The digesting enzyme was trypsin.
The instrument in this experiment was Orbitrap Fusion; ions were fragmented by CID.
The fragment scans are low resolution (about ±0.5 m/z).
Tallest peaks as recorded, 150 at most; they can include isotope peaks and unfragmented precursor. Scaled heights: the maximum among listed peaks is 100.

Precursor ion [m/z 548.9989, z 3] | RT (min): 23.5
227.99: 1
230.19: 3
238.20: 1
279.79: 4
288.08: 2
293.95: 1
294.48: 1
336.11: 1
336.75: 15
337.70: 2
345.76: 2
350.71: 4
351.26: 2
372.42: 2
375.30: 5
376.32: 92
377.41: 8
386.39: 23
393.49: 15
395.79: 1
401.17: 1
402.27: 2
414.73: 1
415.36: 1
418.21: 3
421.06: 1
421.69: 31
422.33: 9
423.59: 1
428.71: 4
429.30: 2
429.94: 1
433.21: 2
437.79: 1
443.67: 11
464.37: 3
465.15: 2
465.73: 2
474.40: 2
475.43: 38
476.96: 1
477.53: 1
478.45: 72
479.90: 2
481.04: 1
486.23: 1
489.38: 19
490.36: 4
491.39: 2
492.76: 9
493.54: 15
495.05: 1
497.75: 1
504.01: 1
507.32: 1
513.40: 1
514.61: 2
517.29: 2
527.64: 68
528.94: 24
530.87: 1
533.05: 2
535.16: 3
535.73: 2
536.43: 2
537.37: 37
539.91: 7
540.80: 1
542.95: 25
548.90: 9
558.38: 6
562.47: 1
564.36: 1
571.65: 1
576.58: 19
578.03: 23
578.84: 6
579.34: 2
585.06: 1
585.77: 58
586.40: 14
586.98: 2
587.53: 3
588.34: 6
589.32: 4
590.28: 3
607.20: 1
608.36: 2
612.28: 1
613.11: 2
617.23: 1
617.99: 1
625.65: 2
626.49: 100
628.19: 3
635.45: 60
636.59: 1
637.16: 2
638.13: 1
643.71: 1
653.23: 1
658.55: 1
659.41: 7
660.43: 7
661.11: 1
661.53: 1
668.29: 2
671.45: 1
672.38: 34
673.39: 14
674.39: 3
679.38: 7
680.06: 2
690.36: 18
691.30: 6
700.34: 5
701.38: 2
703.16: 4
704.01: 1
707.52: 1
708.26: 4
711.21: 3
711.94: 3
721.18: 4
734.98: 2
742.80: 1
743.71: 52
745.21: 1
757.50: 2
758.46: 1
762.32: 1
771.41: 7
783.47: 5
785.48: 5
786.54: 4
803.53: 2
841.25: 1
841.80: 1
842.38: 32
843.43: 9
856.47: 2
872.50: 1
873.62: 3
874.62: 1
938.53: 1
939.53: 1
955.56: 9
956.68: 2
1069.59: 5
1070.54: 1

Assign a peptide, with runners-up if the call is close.
[TMT6plex]-GGADGIAAINTVK[TMT6plex]
Match probability: 99%

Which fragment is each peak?
b12-H2O^2+: 626.49
y1: 376.32
b9^2+: 478.45
b12^2+: 635.45
b11^2+: 585.77
y2: 475.43
b8: 842.38
b8^2+: 421.69
b7^2+: 386.39
y3: 576.58
y4: 690.36
b9: 955.56
b8 isotope: 843.43
y1 isotope: 377.41
b7: 771.41
y4 isotope: 691.30
b6: 700.34
b10: 1069.59
b9 isotope: 956.68
y5: 803.53
b6 isotope: 701.38
b10 isotope: 1070.54

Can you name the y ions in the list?
y1, y2, y3, y4 and y5.

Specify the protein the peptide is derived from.
NAD-dependent dihydropyrimidine dehydrogenase subunit PreA (preA, Q8X643), residues 192 to 204.